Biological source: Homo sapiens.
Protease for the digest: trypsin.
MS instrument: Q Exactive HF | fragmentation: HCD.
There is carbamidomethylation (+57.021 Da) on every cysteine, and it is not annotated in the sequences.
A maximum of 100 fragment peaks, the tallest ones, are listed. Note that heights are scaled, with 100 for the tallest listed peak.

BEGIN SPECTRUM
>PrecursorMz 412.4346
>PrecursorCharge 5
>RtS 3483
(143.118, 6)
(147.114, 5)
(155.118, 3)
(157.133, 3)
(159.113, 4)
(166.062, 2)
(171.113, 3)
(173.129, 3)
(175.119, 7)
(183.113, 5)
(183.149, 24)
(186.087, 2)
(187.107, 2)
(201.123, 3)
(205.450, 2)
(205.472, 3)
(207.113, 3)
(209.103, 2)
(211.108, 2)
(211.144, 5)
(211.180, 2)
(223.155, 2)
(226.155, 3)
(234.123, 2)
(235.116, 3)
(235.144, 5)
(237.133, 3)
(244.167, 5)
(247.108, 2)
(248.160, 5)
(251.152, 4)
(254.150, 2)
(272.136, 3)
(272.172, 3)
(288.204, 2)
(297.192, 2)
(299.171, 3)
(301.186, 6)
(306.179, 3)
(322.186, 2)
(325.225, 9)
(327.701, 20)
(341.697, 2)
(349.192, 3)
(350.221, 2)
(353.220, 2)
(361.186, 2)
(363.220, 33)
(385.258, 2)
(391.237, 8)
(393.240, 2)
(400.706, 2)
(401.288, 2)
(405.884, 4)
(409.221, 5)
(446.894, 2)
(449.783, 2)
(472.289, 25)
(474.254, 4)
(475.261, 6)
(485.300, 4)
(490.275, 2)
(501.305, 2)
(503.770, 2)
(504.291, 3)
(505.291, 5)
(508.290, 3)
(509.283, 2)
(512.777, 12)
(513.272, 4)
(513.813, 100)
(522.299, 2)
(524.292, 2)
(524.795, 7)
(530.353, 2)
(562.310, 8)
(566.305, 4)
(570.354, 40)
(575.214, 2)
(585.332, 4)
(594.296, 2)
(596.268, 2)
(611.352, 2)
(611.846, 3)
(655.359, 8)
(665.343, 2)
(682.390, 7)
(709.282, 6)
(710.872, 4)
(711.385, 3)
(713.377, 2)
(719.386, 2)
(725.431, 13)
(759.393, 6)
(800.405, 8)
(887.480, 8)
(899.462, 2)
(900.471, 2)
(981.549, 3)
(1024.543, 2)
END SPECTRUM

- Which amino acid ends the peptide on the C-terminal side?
  K, lysine.

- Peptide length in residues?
  It has 19 residues.

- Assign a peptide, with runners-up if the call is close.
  {"VLHASLQSVVHKEESLGPK": "99%"}

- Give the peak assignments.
  147.114	y1
226.155	y2-H2O
244.167	y2
301.186	y3
350.221	b3
490.275	b5-H2O
501.305	y5
503.770	y9-H2O²⁺
508.290	b5
512.777	y9²⁺
562.310	y10²⁺
611.846	y11²⁺
655.359	y12²⁺
710.872	y13-NH3²⁺
719.386	y13²⁺
759.393	y7
887.480	y8
1024.543	y9

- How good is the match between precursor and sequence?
  The m/z should be 412.4327 in theory, so the error is +4.7 ppm.

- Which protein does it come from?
  Exosome complex component RRP42 (EXOSC7, Q15024), residues 265 to 283.

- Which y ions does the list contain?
  y1, y2, y3, y5, y7, y8, y9, y10, y11, y12 and y13.